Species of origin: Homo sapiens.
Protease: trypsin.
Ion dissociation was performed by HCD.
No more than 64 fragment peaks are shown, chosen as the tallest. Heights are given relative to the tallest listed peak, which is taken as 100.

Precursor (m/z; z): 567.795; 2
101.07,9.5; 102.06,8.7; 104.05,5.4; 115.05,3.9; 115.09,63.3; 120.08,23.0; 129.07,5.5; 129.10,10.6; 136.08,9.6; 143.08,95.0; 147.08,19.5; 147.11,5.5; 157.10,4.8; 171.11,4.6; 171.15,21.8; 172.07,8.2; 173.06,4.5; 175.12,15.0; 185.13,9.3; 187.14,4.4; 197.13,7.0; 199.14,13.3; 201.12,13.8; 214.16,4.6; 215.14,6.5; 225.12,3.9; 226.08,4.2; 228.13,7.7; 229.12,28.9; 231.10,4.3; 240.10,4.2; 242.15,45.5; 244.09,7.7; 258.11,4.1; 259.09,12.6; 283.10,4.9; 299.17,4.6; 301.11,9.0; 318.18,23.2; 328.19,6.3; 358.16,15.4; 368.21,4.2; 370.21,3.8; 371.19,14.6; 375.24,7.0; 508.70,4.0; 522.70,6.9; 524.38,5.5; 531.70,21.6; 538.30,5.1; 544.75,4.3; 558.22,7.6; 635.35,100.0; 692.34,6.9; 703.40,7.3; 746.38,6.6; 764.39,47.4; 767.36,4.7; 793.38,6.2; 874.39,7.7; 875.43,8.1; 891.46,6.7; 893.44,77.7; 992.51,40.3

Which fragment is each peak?
imm(E) at 102.06; a_1 at 115.09; imm(Y) at 136.08; b_1 at 143.08; y_1 at 175.12; int. TV at 201.12; a_2 at 214.16; int. VE at 229.12; int. EE-CO at 231.10; b_2 at 242.15; int. EE at 259.09; y_5²⁺ at 318.18; int. VEE at 358.16; b_3 at 371.19; y_3 at 375.24; y_4 at 538.30; y_5 at 635.35; y_6-H2O at 746.38; y_6 at 764.39; y_7-H2O at 875.43; y_7 at 893.44; y_8 at 992.51

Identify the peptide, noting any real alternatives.
- (carb)-VVEEPYTVR (99%)

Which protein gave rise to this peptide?
Clustered mitochondria protein homolog (CLUH, O75153), residues 118 to 126.